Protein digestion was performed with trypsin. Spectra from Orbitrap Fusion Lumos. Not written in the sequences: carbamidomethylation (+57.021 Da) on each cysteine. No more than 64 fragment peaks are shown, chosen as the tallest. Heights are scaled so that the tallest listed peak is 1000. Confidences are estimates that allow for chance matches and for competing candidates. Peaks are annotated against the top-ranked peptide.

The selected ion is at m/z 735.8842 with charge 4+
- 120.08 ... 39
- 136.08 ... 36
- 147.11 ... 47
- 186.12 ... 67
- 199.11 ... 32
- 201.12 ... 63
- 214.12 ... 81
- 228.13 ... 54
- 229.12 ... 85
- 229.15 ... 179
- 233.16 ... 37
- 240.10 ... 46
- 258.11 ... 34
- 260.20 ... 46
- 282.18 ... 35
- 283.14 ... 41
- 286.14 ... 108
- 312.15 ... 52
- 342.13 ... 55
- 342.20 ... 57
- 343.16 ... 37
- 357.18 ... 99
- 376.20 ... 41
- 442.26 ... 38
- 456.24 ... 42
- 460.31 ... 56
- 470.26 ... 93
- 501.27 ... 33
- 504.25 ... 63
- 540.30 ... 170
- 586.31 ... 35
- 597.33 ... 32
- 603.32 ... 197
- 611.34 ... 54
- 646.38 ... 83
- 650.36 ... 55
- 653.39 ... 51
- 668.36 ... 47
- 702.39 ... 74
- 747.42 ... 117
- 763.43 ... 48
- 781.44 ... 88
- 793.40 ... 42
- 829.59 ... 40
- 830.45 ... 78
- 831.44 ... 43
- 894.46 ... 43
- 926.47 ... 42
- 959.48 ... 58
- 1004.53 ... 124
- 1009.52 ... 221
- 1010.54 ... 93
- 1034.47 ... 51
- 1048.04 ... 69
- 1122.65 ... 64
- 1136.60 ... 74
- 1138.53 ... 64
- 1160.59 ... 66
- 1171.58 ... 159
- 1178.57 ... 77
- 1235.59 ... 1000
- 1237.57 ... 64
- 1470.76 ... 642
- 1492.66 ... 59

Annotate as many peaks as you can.
m/z 147.11: y1
m/z 260.20: y2
m/z 460.31: y4
m/z 646.38: y6
m/z 747.42: y7
m/z 894.46: y8
m/z 1138.53: y10
m/z 1235.59: y11
m/z 286.14: b3
m/z 470.26: b5
m/z 668.36: b7
m/z 781.44: b8
m/z 1122.65: b11
m/z 1171.58: y11-CH4SO
m/z 650.36: b7-H2O
m/z 763.43: b8-H2O
m/z 442.26: a5
m/z 1470.76: prec^2+
m/z 282.18: internal-LAP
m/z 342.13: internal-PED
m/z 342.20: internal-LLD
m/z 343.16: internal-NVE
m/z 357.18: internal-VEQ
m/z 456.24: internal-DLLN
m/z 540.30: internal-PTLLD
m/z 653.39: internal-PTLLDL

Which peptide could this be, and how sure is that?
LGDLAPTLLDLLNVEQPEDM(+15.99)TGESLIK
Match probability: 98%